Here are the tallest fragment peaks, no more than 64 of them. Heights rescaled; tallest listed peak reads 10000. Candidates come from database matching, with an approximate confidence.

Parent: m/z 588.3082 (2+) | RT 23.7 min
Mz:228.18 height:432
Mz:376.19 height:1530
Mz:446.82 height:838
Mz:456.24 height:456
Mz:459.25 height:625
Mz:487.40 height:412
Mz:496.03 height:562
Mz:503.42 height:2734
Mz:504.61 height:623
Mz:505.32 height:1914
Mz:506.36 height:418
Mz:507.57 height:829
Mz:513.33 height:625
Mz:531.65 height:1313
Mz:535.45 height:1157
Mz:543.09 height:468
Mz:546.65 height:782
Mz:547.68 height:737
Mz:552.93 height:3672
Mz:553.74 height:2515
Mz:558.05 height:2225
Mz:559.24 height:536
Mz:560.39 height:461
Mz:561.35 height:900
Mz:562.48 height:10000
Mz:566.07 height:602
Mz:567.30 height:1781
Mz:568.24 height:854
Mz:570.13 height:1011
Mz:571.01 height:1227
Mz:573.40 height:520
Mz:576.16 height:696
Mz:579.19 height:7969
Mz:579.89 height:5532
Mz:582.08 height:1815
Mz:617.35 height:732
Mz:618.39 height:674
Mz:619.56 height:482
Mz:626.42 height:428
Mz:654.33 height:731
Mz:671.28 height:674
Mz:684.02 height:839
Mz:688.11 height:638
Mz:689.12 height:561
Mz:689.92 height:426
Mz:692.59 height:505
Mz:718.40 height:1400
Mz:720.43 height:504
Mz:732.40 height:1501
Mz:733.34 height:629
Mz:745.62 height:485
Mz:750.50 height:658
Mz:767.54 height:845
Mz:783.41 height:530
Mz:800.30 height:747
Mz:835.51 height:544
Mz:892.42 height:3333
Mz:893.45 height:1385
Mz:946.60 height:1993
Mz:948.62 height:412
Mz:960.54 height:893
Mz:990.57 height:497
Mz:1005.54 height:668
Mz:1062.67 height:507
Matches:
#1 LGIC[+57.0215]NIETQK, 0.99
Mods: carbamidomethylation on C4; Theoretical neutral mass: 1174.6016 Da; Precursor mass error: +0.2 ppm; Share of listed intensity explained: 31%; Backbone bonds with an ion: 6 of 9
Peaks accounted for: 376.19 y3, 446.82 y7(2+), 503.42 y8(2+), 505.32 y4, 506.36 y4 isotope, 579.19 precursor-18(2+), 654.33 b6-17, 671.28 b6, 732.40 y6, 733.34 y6 isotope, 783.41 b7-17, 800.30 b7, 892.42 y7, 893.45 y7 isotope, 1005.54 y8, 1062.67 y9

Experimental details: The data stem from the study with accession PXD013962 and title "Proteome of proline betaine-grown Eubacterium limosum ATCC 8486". The sample material stems from Eubacterium limosum. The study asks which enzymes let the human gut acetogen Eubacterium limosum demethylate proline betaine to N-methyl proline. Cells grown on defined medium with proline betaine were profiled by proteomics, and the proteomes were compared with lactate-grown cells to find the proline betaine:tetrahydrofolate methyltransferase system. Conditions of this sample: strain: ATCC 8486; material: cells; medium: defined medium with 50 mM proline betaine; treatment: growth substrate proline betaine. The protease here was trypsin. MS instrument: Orbitrap Fusion. Fragment tolerance: 0.5 m/z.